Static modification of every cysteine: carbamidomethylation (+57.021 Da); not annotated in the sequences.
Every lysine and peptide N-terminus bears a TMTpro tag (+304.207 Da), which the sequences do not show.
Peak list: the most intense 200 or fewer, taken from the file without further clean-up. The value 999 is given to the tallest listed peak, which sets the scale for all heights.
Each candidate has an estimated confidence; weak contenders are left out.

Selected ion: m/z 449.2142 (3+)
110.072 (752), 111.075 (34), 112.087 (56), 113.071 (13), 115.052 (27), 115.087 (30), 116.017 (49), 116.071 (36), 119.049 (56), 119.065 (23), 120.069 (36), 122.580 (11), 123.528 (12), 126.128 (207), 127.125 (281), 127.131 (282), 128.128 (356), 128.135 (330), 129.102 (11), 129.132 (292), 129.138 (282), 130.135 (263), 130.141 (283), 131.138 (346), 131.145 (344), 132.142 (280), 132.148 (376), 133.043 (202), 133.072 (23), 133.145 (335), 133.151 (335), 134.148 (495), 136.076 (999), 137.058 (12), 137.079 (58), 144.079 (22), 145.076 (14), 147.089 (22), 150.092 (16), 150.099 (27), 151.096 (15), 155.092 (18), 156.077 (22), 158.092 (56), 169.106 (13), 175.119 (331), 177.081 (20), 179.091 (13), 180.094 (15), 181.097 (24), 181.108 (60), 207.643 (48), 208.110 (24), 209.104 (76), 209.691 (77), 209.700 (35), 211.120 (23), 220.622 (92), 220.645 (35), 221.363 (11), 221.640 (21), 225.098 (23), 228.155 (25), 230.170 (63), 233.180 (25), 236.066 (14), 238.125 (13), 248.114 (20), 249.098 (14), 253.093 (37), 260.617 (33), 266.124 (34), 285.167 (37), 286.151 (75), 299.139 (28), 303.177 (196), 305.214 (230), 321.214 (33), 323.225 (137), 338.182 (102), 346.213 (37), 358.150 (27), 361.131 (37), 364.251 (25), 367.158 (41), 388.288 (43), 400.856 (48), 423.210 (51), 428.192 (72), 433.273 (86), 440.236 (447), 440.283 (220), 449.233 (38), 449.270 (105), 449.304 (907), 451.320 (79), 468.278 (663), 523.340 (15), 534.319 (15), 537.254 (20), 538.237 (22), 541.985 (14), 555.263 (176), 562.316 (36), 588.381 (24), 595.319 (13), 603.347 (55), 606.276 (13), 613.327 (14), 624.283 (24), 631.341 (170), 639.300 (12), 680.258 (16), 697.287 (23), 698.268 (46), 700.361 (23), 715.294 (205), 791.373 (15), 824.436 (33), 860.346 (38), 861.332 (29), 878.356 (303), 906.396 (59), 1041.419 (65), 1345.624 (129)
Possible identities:
1. YYCDHQR - near certain, 99%
Modified residues: only the fixed ones; Molecular formula: C52[13C]7H85N15[15N]2O17S; Bonds covered: 6 of 6; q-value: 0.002; Source protein: R3H domain-containing protein 1 isoform X1 (R3HDM1, A0A9F5IN80); Residues: 650-656; Organism: Python bivittatus; Neutral mass: 1344.621 Da
Annotation: y1 175.119, y2 303.177, y3 440.236, y3++ 220.622, y4 555.263, y5 715.294, y5++ 358.150, y6 878.356, b1 468.278, b2 631.341, b3 791.373, b4 906.396, y1-NH3 158.092, y2-H2O 285.167, y2-NH3 286.151, y3-NH3 423.210, y4-H2O 537.254, y4-NH3 538.237, y5-H2O 697.287, y5-NH3 698.268, y6-H2O 860.346, y6-NH3 861.332, b2-H2O 613.327, a1 440.283, a2 603.347, prec 1345.624, int(DH-CO) 225.098, int(DH) 253.093, int(HQ) 266.124, H immonium 110.072, R-NH3 immonium 112.087, C(cam) immonium 133.043, Y immonium 136.076, intact tag 305.214, tag reporter 126.128, tag reporter 127.125, tag reporter 127.131, tag reporter 128.128, tag reporter 128.135, tag reporter 129.132, tag reporter 129.138, tag reporter 130.135, tag reporter 130.141, tag reporter 131.138, tag reporter 131.145, tag reporter 132.142, tag reporter 132.148, tag reporter 133.145, tag reporter 133.151, tag reporter 134.148, H immonium iso1 111.075, Y immonium iso1 137.079

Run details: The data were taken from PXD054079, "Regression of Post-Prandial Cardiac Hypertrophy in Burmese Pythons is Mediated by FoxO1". Taxonomy: Python bivittatus. Protease: trypsin. Analysis was carried out on Q Exactive HF-X. Peaks come from MaxQuant's processed lists, in which most multiply charged fragments are given as 1+.